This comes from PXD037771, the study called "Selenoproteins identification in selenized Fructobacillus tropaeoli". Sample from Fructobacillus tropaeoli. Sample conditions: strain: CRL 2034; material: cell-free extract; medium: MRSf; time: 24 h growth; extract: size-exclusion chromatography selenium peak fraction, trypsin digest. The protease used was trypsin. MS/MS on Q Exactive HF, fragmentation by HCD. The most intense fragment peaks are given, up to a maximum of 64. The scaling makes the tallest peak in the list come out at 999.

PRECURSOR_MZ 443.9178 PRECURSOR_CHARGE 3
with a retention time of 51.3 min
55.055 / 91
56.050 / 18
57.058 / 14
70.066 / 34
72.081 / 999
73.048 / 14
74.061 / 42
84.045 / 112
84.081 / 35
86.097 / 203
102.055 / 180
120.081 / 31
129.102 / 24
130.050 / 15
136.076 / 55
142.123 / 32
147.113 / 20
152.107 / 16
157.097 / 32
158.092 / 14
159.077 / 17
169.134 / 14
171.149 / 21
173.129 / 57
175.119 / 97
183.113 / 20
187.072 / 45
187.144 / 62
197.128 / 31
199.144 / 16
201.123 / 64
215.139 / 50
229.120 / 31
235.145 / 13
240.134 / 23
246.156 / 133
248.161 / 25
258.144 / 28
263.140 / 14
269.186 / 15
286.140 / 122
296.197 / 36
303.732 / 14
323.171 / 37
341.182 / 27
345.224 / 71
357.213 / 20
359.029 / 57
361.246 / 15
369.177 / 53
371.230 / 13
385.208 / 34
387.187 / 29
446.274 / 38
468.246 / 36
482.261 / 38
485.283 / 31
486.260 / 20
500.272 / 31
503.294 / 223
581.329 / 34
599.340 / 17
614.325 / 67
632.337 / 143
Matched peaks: y1+ 175.119; y2+ 246.156; y3+ 345.224; y4+ 446.274; y5+ 503.294; y6+ 632.337; b2+ 215.139; b4+ 371.230; b5+ 500.272; b6+ 599.340; y1-NH3+ 158.092; y5-H2O+ 485.283; y6-H2O+ 614.325; b2-H2O+ 197.128; b3-H2O+ 296.197; b5-H2O+ 482.261; b6-H2O+ 581.329; a2+ 187.144; int. VG-CO 129.102; int. VG 157.097; int. GT 159.077; int. VV-CO 171.149; int. TV-CO 173.129; int. TV-H2O 183.113; int. GE 187.072; int. VV 199.144; int. TV 201.123; int. EV 229.120; int. TVG-H2O 240.134; int. TVG 258.144; int. VGE 286.140; int. VGEV 385.208; int. TVGE 387.187; V immonium 72.081; T immonium 74.061; E-H2O immonium 84.045; L/I immonium 86.097; E immonium 102.055
Shortlist:
1. LTVGEVVEGTVAR (0.99)
Formula: C57H100N16O20; Precursor mass error: +1.2 ppm; Stretches of unproven order: L1-T2, V3-G4